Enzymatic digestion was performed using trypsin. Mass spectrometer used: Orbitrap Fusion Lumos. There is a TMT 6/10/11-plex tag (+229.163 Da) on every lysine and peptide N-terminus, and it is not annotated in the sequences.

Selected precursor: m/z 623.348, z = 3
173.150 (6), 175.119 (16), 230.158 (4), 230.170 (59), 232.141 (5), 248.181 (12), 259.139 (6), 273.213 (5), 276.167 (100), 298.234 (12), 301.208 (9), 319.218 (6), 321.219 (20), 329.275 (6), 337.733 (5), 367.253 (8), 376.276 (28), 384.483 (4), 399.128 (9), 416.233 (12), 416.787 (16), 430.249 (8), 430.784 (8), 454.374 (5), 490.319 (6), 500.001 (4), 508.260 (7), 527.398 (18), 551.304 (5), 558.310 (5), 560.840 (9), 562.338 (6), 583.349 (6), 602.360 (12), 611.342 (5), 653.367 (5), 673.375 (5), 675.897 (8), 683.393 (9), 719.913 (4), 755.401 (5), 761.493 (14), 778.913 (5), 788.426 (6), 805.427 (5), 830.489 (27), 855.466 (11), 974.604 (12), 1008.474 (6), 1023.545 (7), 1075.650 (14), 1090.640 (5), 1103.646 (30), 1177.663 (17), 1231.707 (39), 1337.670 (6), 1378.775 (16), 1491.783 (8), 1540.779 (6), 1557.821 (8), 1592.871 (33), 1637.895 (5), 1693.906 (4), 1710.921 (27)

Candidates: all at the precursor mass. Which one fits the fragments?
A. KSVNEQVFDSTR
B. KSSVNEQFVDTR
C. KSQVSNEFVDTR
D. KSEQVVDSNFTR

KSSVNEQFVDTR, labeled B. In terms of matched b and y ions, the counts are 5 for A, 12 for B, 7 for C and 5 for D.

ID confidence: firm, 99%
Fragment matches: 175.119: y1, 276.167: y2, 1008.474: y8, 337.733: b2++, 761.493: b3, 430.784: b4++, 974.604: b5, 1103.646: b6, 1231.707: b7, 1378.775: b8, 1592.871: b10, 1693.906: b11, 259.139: y2-NH3, 788.426: b10-NH3++, 1075.650: a6, 230.170: tag ion